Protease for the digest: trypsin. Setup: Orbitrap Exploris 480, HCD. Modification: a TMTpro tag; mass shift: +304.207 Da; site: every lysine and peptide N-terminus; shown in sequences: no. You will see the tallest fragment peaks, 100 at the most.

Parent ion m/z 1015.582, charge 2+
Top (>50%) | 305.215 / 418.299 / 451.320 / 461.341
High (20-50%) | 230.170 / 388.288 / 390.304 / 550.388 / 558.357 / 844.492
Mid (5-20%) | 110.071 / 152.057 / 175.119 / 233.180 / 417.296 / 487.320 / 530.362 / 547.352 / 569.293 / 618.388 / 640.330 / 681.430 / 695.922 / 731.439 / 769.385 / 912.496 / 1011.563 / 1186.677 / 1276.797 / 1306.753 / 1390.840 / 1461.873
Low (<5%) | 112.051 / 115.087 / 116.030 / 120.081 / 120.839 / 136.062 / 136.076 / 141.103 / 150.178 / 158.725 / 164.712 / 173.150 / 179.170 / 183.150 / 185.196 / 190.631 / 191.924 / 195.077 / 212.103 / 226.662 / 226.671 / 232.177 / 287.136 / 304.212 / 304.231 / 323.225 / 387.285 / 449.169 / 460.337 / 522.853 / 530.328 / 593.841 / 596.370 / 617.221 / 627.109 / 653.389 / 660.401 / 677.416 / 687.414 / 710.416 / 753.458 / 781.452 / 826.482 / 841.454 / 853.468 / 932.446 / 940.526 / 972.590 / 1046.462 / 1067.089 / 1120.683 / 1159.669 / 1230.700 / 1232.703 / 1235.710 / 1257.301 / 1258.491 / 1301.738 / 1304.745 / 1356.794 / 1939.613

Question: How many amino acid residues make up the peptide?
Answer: Residue count: 9.

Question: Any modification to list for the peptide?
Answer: Yes. To report: trioxidation on C2.

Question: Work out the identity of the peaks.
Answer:
| m/z | ion |
|---|---|
| 136.076 | Imm-Y |
| 305.215 | cleaved tag |
| 390.304 | a1 |
| 418.299 | b1 |
| 451.320 | y1 |
| 550.388 | y2 |
| 569.293 | b2 |
| 593.841 | b5++ |
| 618.388 | int(ANK) |
| 640.330 | b3 |
| 681.430 | y3 |
| 687.414 | y6-NH3++ |
| 695.922 | y6++ |
| 710.416 | int(NKY) |
| 731.439 | y7++ |
| 769.385 | int(C(triox)ANK) |
| 781.452 | int(ANKY) |
| 826.482 | y4-H2O |
| 841.454 | int(NKYM) |
| 844.492 | y4 |
| 1186.677 | b5 |
| 1276.797 | y5 |
| 1390.840 | y6 |
| 1461.873 | y7 |

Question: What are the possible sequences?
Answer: IC(triox)ANKYMVK
Posterior probability: 90%
Also possible: nothing close

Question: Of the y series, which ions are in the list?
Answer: y1, y2, y3, y4, y5, y6 and y7.

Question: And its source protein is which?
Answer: Ribosomal protein uL16-like (RPL10L, Q96L21), residues 70 to 78 (not unique: other genes encoding it, 1).

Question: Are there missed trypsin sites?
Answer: Total missed: 1 (after K5).

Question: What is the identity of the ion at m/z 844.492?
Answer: The identity of the m/z 844.492 peak is y4: the last 4 residues (YMVK), charge 1+.